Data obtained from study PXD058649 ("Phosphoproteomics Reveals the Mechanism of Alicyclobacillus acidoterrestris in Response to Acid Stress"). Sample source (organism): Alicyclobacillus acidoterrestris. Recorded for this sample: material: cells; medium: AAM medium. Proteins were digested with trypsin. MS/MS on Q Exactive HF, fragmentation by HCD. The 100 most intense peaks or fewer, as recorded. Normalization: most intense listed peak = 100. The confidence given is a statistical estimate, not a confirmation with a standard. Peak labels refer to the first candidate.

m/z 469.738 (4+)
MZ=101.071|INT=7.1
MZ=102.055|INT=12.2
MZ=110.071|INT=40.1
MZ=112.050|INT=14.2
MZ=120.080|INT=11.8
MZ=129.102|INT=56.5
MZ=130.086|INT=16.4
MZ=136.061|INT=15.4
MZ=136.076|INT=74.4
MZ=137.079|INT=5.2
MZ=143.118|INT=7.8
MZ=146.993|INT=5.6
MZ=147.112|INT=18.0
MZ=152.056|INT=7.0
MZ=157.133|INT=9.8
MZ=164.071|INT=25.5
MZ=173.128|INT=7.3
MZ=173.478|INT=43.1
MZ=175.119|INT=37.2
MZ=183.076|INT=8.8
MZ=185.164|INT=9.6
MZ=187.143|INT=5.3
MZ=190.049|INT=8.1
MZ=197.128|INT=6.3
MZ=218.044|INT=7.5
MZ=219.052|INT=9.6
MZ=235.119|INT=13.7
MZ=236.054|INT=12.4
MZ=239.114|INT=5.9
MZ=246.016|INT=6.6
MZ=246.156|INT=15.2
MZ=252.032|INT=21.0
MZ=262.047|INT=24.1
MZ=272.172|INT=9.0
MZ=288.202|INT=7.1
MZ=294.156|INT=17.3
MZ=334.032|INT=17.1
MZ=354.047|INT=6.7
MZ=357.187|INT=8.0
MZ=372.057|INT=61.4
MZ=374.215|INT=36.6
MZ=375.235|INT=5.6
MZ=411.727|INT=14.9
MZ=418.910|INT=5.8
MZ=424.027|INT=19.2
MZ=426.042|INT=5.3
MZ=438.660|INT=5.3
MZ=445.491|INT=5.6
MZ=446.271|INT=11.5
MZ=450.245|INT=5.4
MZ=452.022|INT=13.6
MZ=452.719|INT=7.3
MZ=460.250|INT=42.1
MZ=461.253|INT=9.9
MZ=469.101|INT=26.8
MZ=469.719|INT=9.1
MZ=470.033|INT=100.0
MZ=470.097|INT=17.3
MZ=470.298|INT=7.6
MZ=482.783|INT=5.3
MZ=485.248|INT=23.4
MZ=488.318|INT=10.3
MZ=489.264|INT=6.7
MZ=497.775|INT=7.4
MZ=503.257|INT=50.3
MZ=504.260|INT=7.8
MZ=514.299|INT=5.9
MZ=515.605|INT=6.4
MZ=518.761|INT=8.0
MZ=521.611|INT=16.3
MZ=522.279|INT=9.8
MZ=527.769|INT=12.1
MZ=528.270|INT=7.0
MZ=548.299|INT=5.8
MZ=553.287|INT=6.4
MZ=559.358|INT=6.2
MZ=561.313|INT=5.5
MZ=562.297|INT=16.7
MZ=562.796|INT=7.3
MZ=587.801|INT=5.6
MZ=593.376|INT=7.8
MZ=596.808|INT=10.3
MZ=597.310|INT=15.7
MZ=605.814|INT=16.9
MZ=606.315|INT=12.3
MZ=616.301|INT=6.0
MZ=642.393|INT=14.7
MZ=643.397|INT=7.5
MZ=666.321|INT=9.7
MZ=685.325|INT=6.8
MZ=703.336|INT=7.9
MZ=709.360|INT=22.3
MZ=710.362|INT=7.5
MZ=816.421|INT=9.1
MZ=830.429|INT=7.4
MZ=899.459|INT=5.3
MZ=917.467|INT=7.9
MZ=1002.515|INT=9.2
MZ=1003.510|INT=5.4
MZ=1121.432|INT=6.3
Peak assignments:
  175.119 y1 +R
  246.156 y2 +A
  374.215 y3 +Q
  503.257 y4 +E
  666.321 y5 +Y
  294.156 b3 +GVH
  497.775 b10²⁺
  562.297 b11²⁺ +E
  605.814 b12²⁺ +S
  357.187 y3-NH3
  485.248 y4-H2O
  489.264 b10-NH3²⁺
  553.287 b11-H2O²⁺
  596.808 b12-H2O²⁺
  129.102 a2
  101.071 immonium Q
  102.055 immonium E
  110.071 immonium H
  136.076 immonium Y
  137.079 immonium Y isotope
  504.260 y4 isotope
  562.796 b11²⁺ isotope
  606.315 b12²⁺ isotope
Call: GVHTLGTRATESYEQAR [high]
PTMs: none
Formula: C78H126N26O28
Cleavages seen: 8 of 16
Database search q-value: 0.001
Species: Alicyclobacillus acidoterrestris
Stretches of unproven order: G1-H3, T4-T10